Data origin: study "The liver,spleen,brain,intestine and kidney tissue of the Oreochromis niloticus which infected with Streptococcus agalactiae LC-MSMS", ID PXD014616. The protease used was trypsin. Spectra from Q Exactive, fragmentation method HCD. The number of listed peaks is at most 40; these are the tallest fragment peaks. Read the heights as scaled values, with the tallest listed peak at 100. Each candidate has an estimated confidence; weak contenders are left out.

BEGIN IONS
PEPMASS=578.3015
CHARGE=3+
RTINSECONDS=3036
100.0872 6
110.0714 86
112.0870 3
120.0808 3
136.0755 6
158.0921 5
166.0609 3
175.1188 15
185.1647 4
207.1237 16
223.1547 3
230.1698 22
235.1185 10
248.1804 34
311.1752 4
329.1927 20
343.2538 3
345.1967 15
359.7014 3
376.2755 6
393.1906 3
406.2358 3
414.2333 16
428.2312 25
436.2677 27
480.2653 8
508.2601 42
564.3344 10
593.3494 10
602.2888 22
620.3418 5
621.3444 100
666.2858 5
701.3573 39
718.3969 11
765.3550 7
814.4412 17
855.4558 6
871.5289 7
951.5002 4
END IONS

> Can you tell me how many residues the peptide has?
A total of 13 residues.

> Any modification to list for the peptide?
Yep: a TMT 6/10/11-plex tag on the N-terminus and oxidation on M12.

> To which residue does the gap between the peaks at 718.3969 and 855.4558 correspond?
Observed 137.0589, residue mass 137.0589, matched to histidine (H).

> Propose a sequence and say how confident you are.
(tmt)-DYLPHIVGTDAM(ox)R (almost certain)

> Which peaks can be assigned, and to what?
175.1188 y1, 393.1906 y3, 666.2858 y6, 765.3550 y7, 345.1967 b1, 508.2601 b2, 621.3444 b3, 718.3969 b4, 855.4558 b5, 428.2312 b5^2, 158.0921 y1-NH3, 329.1927 y3-CH4SO, 602.2888 y6-CH4SO, 701.3573 y7-CH4SO, 814.4412 y8-CH4SO, 951.5002 y9-CH4SO, 480.2653 a2, 593.3494 a3, 207.1237 internal PH-CO, 235.1185 internal PH, 110.0714 imm H, 112.0870 imm R-NH3, 136.0755 imm Y, 230.1698 cleaved tag